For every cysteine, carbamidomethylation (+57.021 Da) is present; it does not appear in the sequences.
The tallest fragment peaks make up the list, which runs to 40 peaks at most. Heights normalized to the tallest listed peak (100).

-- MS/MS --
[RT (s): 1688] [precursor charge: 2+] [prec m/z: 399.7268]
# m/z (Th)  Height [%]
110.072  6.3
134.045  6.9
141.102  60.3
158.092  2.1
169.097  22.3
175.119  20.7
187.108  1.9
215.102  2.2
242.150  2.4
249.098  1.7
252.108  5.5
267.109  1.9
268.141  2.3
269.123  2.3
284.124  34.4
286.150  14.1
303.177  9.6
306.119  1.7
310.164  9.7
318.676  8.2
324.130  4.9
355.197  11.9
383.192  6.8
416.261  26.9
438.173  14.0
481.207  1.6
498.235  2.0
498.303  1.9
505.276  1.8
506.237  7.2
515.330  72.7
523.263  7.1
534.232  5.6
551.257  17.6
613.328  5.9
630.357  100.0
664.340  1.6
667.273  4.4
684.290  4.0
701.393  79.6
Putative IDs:
1) PADVIQR (prob. 0.99)
Chemical formula: C34H59N11O11; Calculated mass: 797.4396 Da; Precursor mass error: -0.6 ppm; Intensity explained: 80%; Bond coverage: 6 of 6
Fragment matches:
- y5, 630.357
- y6, 701.393
- y4, 515.330
- a2, 141.102
- b3, 284.124
- y3, 416.261
- b2, 169.097
- y1, 175.119
- y2-NH3, 286.150
- a4, 355.197
- y2, 303.177
- b4, 383.192
- y5-NH3, 613.328
- int(IQ), 242.150
- int(DV), 215.102
- y1-NH3, 158.092
- int(DV-CO), 187.108
- y4-NH3, 498.303

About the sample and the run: Sampled organism(s): Homo sapiens. Acquired with HCD fragmentation.